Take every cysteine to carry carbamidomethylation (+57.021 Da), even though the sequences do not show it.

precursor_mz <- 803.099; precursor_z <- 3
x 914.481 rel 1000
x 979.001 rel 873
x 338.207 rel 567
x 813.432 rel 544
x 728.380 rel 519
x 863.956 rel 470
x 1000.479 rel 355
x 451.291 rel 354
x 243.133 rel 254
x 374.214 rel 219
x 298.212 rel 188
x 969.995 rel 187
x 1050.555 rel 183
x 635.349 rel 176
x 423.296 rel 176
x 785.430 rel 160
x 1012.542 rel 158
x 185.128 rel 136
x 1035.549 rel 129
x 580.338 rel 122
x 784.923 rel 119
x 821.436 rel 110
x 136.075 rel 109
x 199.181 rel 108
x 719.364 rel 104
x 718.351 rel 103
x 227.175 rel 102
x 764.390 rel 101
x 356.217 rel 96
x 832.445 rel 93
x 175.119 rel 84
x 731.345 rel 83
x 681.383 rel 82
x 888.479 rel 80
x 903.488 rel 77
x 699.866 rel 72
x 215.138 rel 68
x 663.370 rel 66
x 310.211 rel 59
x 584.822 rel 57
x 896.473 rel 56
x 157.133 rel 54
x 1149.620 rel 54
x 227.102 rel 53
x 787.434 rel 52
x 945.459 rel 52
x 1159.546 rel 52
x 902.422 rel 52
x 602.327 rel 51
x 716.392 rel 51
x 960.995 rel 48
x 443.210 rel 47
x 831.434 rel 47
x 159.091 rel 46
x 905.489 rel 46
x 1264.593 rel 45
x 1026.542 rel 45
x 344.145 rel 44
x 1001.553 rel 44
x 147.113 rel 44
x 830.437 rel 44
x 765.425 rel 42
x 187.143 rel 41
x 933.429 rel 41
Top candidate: [Gln->pyro-Glu]-QILLETTGLGETRPEAIIDAQR
Reliability: 99%
Other possibilities: -
Modified residues: cyclisation to pyroglutamate on the N-terminus; Formula: C104H175N29O36; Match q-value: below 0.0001
Annotated peaks: 914.48 is y17(2+); 979.00 is y18(2+); 338.21 is b3; 813.43 is y15(2+); 728.38 is y13(2+); 863.96 is y16(2+); 451.29 is b4; 243.13 is int. LE; 374.21 is y3; 298.21 is int. AII; 970.00 is y18-H2O(2+); 635.35 is y11(2+); 423.30 is a4; 785.43 is y14(2+) M+1; 1012.54 is y9; 185.13 is int. AI; 1035.55 is y19(2+); 580.34 is b5; 784.92 is y14(2+); 821.44 is b8-H2O; 199.18 is int. IL-CO; 227.18 is int. IL; 356.22 is int. LLE; 175.12 is y1; 681.38 is b6; 903.49 is b17(2+); 699.87 is y12(2+); 215.14 is int. LE-CO; 663.37 is b6-H2O; 310.21 is a3; 584.82 is y10(2+); 157.13 is int. AI-CO; 227.10 is int. PE; 602.33 is y5; 1026.54 is y19-H2O(2+)

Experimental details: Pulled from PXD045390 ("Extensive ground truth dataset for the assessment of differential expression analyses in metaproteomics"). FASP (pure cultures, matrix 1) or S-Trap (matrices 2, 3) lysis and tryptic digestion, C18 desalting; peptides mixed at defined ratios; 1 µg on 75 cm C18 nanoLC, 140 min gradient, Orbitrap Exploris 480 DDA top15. Proteins were cut into peptides with trypsin. The mass spectrometer used was Orbitrap Exploris 480, with HCD as the fragmentation method.